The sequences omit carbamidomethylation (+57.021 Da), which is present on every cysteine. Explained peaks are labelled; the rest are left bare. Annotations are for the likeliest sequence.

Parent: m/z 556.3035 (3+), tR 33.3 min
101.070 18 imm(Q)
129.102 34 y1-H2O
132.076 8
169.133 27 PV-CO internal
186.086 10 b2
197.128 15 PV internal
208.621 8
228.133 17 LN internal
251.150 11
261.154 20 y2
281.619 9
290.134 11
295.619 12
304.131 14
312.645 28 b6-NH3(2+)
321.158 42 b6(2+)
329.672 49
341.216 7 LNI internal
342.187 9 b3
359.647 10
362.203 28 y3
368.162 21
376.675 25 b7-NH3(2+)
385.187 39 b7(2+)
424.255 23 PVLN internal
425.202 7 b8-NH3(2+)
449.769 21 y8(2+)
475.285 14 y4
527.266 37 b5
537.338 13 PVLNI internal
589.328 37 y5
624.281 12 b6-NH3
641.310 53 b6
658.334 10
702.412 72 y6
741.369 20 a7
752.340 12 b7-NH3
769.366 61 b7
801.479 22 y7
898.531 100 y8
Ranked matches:
1. ANRGQNQPVLNITNK (prob. 99%)
Modifications: none
Bond coverage: 11 of 14
From protein: Carbamoyl-phosphate synthase [ammonia], mitochondrial (CPS1, P31327)
Residues: 314-328
Protein's organism: Homo sapiens
Measured neutral mass: 1665.889 Da

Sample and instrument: Sample species: Homo sapiens. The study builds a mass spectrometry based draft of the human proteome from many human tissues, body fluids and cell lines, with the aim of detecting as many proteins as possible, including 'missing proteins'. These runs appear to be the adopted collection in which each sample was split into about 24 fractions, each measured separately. MS2 fragmentation method: HCD.